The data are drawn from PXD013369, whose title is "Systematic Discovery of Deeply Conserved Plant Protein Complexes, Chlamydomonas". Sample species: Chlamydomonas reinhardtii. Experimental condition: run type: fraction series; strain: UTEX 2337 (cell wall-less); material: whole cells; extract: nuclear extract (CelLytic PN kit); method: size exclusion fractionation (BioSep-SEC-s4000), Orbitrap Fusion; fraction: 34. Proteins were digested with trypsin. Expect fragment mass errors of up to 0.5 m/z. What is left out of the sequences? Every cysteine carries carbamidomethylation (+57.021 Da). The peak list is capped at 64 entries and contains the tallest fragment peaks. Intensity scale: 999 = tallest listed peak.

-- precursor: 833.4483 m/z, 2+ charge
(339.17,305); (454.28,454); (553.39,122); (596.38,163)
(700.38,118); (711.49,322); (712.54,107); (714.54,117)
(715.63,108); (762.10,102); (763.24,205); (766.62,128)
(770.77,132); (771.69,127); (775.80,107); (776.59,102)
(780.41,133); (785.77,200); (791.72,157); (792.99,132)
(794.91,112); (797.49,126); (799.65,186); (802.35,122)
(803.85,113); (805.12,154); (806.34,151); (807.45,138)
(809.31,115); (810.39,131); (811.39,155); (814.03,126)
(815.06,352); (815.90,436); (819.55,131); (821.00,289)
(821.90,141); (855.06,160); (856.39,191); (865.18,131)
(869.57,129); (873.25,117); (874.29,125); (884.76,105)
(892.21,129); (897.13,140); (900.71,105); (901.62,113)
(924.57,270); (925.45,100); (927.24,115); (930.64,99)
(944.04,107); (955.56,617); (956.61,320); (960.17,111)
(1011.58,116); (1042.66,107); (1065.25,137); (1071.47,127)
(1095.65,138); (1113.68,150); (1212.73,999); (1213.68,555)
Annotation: 454.28 is y4; 553.39 is y5; 711.49 is y7; 714.54 is b6; 955.56 is b9; 1042.66 is b10; 1113.68 is b11; 1212.73 is b12; 1095.65 is b11-18; 712.54 is y7 13C; 956.61 is b9 13C; 1213.68 is b12 13C
First choice: CAQLIQAAVSAVPLQP
Assignment confidence: fairly confident, 90%
Also possible: -
Modifications: only the fixed ones | Chemical formula: C73H124N20O22S | Monoisotopic mass: 1664.8920 Da | Error: -6.0 ppm | Order not fixed by the main ion series: C1-Q6, A7-V9, P13-P16